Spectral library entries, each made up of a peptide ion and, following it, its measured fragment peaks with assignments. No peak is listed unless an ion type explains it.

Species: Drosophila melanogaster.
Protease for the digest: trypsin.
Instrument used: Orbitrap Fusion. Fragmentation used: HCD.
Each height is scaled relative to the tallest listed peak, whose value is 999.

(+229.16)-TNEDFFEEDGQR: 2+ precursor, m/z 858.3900
112.087(55) [immonium R-NH3]
120.081(229) [immonium F]
157.108(16) [y1-H2O]
158.092(81) [y1-NH3]
175.119(444) [y1]
186.087(65) [internal GQ]
216.097(15) [internal NE-CO]
227.065(16) [internal ED-H2O]
230.170(397) [intact tag]
244.091(15) [internal NE]
245.076(15) [internal ED]
277.118(30) [internal FE]
286.150(46) [y2-NH3]
301.113(43) [internal DGQ]
302.097(16) [internal EDG]
303.177(30) [y2]
303.222(82) [a1]
331.217(75) [b1]
342.188(16) [y3-H2O]
343.172(52) [y3-NH3]
360.198(999) [y3]
417.265(18) [a2]
445.260(74) [b2]
457.216(16) [y4-H2O]
458.198(35) [y4-NH3]
475.225(117) [y4]
546.308(76) [a3]
574.303(70) [b3]
604.269(83) [y5]
671.318(30) [b4-H2O]
672.302(17) [b4-NH3]
689.330(507) [b4]
733.308(43) [y6]
808.404(72) [a5]
836.399(253) [b5]
849.382(57) [precursor-H2O^2+]
880.377(54) [y7]
955.471(59) [a6]
965.456(19) [b6-H2O]
983.467(164) [b6]
1027.446(306) [y8]
1084.516(31) [a7]
1112.509(109) [b7]
1125.442(14) [y9-NH3]
1142.471(79) [y9]
1241.545(46) [b8]
1253.507(20) [y10-H2O]
1271.513(30) [y10]
1339.550(18) [b9-NH3]
1356.578(116) [b9]
1368.530(31) [y11-NH3]
1385.558(78) [y11]
Posterior probability: 99%